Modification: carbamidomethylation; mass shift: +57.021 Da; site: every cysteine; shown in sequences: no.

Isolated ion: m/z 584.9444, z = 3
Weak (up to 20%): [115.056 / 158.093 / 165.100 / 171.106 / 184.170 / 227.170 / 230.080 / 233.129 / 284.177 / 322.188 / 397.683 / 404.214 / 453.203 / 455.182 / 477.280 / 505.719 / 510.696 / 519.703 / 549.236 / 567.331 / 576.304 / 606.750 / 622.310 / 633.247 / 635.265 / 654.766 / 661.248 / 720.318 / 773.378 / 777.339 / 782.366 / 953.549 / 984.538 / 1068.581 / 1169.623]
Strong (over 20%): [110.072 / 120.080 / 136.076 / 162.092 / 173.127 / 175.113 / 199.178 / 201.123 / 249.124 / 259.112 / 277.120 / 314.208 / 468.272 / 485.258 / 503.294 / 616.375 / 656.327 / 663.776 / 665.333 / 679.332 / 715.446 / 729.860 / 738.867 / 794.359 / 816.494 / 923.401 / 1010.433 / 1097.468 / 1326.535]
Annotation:
mz,ion
322.188,y2 +FR
622.310,y4 +HY
679.332,y5 +G
794.359,y6 +D
397.683,y6++
923.401,y7 +E
1010.433,y8 +S
505.719,y8++
1097.468,y9 +S
549.236,y9++
606.750,y10++ +D
635.265,y11++ +G
1326.535,y12 +G
663.776,y12++
720.318,y13++ +L
201.123,b2 +SL
314.208,b3 +L
158.093,y1-NH3
777.339,y6-NH3
453.203,y7-H2O++
654.766,y12-H2O++
173.127,a2
110.072,Imm-H
120.080,Imm-F
136.076,Imm-Y
Sequence: SLLLGGDSSEDGHYFR
P(correct): 99%
Could also be: none found
Precursor error: -0.1 ppm
Bonds covered: 12 of 15
Protein: Pappalysin-2 (PAPPA2, Q9BXP8)
Taxon: Homo sapiens

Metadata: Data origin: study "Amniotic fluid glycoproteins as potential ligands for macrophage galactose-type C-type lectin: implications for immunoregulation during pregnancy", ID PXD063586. The analysed material came from Homo sapiens. Lectin (MGL, WFL, VVL) pull-down from amniotic fluid; TCEP reduction, MMTS alkylation, trypsin digestion; Evosep One with PepSep C18 column (44 or 88 min gradient); Orbitrap Exploris 480, positive mode, DDA top 40, HCD. Recorded for this sample: material: amniotic fluid. Peptides were generated by digestion with trypsin. These spectra were measured on Orbitrap Exploris 480.